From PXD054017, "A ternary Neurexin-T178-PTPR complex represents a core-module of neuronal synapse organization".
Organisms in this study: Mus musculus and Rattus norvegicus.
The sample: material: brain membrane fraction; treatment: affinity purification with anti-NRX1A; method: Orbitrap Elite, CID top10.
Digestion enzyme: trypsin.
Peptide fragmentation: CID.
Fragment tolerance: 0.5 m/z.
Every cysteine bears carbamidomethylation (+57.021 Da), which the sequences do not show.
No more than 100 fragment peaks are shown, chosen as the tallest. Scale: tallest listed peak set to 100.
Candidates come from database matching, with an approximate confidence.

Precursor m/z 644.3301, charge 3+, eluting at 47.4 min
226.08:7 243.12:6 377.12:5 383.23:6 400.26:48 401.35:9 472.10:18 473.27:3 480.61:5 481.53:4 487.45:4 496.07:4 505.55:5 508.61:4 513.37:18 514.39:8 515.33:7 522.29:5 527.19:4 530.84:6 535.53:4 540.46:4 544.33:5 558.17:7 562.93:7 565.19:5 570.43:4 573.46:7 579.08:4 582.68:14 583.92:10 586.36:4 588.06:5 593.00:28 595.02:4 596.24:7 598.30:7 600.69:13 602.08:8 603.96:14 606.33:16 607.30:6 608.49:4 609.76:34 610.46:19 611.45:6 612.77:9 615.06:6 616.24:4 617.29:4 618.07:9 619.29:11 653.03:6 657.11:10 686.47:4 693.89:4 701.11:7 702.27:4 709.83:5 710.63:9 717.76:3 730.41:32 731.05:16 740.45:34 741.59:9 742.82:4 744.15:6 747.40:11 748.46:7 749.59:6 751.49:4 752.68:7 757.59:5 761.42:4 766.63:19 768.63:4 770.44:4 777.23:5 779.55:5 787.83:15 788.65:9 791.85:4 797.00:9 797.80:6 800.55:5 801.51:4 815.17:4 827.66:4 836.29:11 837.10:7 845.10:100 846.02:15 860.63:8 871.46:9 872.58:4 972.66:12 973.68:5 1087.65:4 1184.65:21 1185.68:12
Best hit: NKNDFKPDTMINLPQR
Probability correct: 0.99
Modifications: none; Elemental formula: C83H135N25O26S; Calculated monoisotopic mass: 1929.9731 Da; Precursor error: -2.4 ppm; Intensity explained: 49%; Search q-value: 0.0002; Measured neutral mass: 1929.968 Da; Residues the ladder does not order: I11-N12, P14-R16
Annotated peaks:
mz,ion
845.10,y14^2+
400.26,y3
740.45,y6
730.41,y12^2+
593.00,y10^2+
1184.65,y10
766.63,b13^2+
513.37,y4
606.33,y15^3+
787.83,y13^2+
1185.68,y10 M+1
972.66,y8
747.40,b6
619.29,b5
657.11,y11^2+
401.35,y3 M+1
741.59,y6 M+1
871.46,y7
514.39,y4 M+1
748.46,b6 M+1
530.84,b9^2+
243.12,b2
383.23,y3-NH3
709.83,b12^2+
544.33,y9^2+
973.68,y8 M+1
872.58,y7 M+1
1087.65,y9